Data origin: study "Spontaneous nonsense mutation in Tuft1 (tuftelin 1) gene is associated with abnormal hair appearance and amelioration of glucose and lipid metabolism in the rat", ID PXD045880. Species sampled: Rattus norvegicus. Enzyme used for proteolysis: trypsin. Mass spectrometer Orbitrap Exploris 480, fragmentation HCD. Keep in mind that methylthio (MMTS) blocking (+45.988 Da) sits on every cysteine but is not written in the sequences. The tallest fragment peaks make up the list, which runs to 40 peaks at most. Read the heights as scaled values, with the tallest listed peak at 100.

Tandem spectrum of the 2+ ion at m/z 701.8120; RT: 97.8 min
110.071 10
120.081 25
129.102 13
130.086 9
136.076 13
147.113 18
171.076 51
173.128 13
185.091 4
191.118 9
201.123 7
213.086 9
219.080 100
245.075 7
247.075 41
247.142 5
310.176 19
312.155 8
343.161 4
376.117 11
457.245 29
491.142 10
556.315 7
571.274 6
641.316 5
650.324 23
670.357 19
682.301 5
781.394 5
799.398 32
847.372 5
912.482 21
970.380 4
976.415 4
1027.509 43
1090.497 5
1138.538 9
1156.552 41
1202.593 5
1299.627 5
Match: DMEDLENVFYK (confidence 0.99)
Elemental formula: C62H91N13O22S
Theoretical neutral mass: 1401.6122 Da
Error: -2.0 ppm
Explained intensity: 73%
Residues the ladder does not order: D1-M2
Marked peaks: 219.080 = a2 | 1027.509 = y8 | 247.075 = b2 | 1156.552 = y9 | 799.398 = y6 | 457.245 = y3 | 120.081 = imm(F) | 912.482 = y7 | 310.176 = y2 | 670.357 = y5 | 147.113 = y1 | 129.102 = y1-18 | 136.076 = imm(Y) | 376.117 = b3 | 491.142 = b4 | 130.086 = y1-17 | 1138.538 = y9-18 | 556.315 = y4 | 245.075 = ED internal | 247.142 = VF internal | 781.394 = y6-18 | 343.161 = ENV internal